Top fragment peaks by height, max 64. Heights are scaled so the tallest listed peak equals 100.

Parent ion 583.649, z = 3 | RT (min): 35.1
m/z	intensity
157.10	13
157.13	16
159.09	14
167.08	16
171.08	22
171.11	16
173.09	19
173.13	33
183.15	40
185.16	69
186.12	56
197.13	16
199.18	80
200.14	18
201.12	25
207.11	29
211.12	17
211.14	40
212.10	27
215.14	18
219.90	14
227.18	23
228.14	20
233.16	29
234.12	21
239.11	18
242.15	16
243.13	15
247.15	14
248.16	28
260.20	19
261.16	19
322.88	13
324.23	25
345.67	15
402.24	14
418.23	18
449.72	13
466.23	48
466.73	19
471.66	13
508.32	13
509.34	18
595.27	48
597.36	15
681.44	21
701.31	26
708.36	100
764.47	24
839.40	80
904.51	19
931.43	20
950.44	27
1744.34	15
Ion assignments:
- y6, 708.36
- y7, 839.40
- b2, 186.12
- y4, 466.23
- y5, 595.27
- y2, 248.16
- y8-NH3, 950.44
- int PII, 324.23
- b8-H2O, 764.47
- b7, 681.44
- b5, 509.34
- y6-H2O 2+, 345.67
- int PIITAT, 597.36
Match: GKPIITATQMLESMTK (99%)
Bond coverage: 8 of 15; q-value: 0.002; Residues the ladder does not order: G1-K2, P3-I5, T6-A7, T8-Q9, S13-M14, T15-K16

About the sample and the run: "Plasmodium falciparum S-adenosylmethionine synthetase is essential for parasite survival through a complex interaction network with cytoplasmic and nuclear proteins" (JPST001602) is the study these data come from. Sample conditions: organism: Plasmodium falciparum; strain: NF54; extract: streptavidin pull-down of biotinylated proteins; method: nanoLC-MS/MS Orbitrap Exploris 480 DDA positive mode. The peptides come from proteins digested with trypsin. These are HCD spectra.